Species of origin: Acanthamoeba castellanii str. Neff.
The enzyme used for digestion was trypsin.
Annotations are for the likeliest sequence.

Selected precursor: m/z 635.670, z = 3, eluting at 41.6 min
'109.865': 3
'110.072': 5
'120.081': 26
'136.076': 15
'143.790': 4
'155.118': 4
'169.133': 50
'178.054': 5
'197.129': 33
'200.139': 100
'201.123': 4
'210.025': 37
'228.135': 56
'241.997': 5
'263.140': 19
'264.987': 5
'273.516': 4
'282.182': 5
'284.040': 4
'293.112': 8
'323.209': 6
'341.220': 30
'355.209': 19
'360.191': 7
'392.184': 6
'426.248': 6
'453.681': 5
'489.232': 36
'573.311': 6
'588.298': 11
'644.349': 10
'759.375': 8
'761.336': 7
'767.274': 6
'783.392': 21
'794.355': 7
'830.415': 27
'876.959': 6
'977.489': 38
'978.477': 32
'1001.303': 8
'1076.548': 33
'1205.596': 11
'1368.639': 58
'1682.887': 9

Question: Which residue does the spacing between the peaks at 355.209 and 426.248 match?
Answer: With a residue mass of 71.037, alanine (A) matches the gap of 71.039.

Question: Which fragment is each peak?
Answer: 355.21 is y3; 426.25 is y4; 573.31 is y5; 644.35 is y6; 759.38 is y7; 830.42 is y8; 977.49 is y9; 1076.55 is y10; 1205.60 is y11; 1368.64 is y12; 228.14 is b2; 341.22 is b3; 201.12 is y2-17; 323.21 is b3-18; 200.14 is a2; 169.13 is internal-PV-28; 197.13 is internal-PV; 263.14 is internal-VY; 293.11 is internal-YE; 360.19 is internal-PVY; 392.18 is internal-VYE; 489.23 is internal-PVYE; 110.07 is imm H; 120.08 is imm F; 136.08 is imm Y

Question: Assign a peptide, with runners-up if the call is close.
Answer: NLIPVYEVFADAFAHAK
Estimated confidence: near certain, 99%
Alternative assignments: nothing close

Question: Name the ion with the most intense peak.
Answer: What appears at m/z 200.139 is a2, namely the first 2 residues (NL), charge 1+, minus CO.

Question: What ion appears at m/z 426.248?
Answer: m/z 426.248 is due to y4, that is, the last 4 residues (AHAK), charge 1+.